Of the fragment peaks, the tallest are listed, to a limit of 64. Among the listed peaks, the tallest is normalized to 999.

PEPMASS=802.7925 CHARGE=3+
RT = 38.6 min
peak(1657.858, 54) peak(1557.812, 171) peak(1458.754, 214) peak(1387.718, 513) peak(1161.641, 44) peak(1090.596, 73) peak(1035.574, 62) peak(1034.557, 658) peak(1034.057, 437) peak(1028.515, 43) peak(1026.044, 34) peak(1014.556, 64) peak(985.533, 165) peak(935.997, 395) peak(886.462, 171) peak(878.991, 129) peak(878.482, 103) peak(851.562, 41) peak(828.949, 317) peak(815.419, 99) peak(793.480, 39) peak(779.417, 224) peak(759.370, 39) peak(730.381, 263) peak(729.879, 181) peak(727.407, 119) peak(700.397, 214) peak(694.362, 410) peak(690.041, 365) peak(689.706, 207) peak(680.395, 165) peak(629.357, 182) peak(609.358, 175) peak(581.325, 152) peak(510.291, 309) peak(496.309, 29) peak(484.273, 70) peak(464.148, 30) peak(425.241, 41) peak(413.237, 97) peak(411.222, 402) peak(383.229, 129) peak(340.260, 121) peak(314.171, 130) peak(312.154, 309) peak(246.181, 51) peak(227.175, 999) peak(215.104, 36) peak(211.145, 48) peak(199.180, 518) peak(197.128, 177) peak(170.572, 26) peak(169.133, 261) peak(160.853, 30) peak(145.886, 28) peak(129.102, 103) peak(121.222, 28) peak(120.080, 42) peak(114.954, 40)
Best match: LLLPVDVVVAPEFKADAPATNVK (almost certain)
Mods: none | Elemental formula: C112H184N26O32 | Calculated monoisotopic mass: 2405.3570 Da | Matched intensity: 90% | Backbone bonds with an ion: 15 of 22 | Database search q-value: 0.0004 | From protein: Phosphoglycerate kinase (pgk, A0A4V1GMC8) | Taxon: Eubacterium maltosivorans
Ion assignments: 120.080 is imm F; 129.102 is y1-H2O; 169.133 is PV-CO internal; 197.128 is PV internal; 199.180 is a2; 211.145 is LP internal; 215.104 is VD internal; 227.175 is b2; 246.181 is y2; 312.154 is PVD internal; 314.171 is VDV internal; 340.260 is b3; 411.222 is PVDV internal; 413.237 is VDVV internal; 425.241 is LPVD internal; 510.291 is PVDVV internal; 609.358 is PVDVVV internal; 629.357 is y6; 689.706 is y20^3; 690.041 is y20^3 isotope; 694.362 is y13^2; 700.397 is y7; 727.407 is y21^3; 729.879 is y14^2; 730.381 is y14^2 isotope; 779.417 is y15^2; 815.419 is y8; 828.949 is y16^2; 878.482 is y17^2; 878.991 is y17^2 isotope; 886.462 is y9; 935.997 is y18^2; 985.533 is y19^2; 1014.556 is y10; 1034.057 is y20^2; 1034.557 is y20^2 isotope; 1090.596 is y21^2; 1387.718 is y13; 1458.754 is y14; 1557.812 is y15

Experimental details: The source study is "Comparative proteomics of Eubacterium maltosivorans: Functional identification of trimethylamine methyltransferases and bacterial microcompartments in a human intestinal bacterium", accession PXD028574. Sample organism: Eubacterium maltosivorans. The sample: material: cells; medium: basal medium with 2.5 g/L peptone and 2.5 g/L yeast extract; treatment: betaine; dose: 20 mM; time: late exponential phase. The sample was digested using trypsin. The fragmentation method was HCD, and the measurements were made on Orbitrap Exploris 480.